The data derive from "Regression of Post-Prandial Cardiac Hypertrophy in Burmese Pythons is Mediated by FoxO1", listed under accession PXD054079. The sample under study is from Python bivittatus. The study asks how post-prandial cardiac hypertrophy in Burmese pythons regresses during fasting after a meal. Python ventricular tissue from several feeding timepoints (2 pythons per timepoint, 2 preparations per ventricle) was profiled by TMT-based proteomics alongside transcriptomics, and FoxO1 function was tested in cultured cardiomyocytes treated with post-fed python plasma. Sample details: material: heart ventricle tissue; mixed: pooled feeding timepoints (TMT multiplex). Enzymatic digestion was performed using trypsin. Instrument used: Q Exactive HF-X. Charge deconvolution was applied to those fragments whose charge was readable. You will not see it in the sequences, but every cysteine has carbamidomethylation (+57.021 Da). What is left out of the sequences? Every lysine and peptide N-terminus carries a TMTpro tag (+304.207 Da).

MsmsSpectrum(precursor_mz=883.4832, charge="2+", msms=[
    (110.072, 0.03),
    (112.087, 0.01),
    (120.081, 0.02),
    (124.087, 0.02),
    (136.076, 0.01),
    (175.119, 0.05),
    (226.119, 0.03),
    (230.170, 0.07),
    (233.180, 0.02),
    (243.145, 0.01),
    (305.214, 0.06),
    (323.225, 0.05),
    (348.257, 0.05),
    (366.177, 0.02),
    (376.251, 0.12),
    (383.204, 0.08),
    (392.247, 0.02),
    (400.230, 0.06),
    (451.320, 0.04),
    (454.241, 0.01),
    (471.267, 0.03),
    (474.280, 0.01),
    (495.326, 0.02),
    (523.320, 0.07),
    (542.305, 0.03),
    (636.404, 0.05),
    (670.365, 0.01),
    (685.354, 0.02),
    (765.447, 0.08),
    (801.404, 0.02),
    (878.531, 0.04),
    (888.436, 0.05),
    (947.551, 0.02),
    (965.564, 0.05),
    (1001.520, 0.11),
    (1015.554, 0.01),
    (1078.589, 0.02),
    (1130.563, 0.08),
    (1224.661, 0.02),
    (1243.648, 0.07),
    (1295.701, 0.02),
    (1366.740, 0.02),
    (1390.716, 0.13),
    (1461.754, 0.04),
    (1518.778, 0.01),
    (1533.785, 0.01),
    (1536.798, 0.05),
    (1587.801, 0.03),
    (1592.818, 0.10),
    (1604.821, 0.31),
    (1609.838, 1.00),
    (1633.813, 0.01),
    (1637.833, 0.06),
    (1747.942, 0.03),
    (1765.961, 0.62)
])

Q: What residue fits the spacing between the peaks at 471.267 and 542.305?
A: The separation is 71.038, consistent with alanine (A) at residue mass 71.037.

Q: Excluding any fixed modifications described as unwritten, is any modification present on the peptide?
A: The answer is no.

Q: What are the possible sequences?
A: AFLELSMQAAPQR
Conf.: almost certain
Competing matches: -

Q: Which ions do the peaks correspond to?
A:
mz,ion
175.12,y1+
400.23,y3+
471.27,y4+
542.31,y5+
670.37,y6+
801.40,y7+
888.44,y8+
1001.52,y9+
1130.56,y10+
1243.65,y11+
1390.72,y12+
376.25,b1+
523.32,b2+
636.40,b3+
765.45,b4+
878.53,b5+
965.56,b6+
1224.66,b8+
1295.70,b9+
1366.74,b10+
383.20,y3-NH3+
454.24,y4-NH3+
947.55,b6-H2O+
1078.59,b7-H2O+
348.26,a1+
495.33,a2+
1765.96,p+
112.09,immonium R-NH3
120.08,immonium F
305.21,tag ion

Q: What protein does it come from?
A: Phosphoacetylglucosamine mutase (PGM3, A0A9F5IP05), residues 190 to 202.

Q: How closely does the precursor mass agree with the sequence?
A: Using the theoretical m/z of 883.4831, one obtains an error of +0.1 ppm.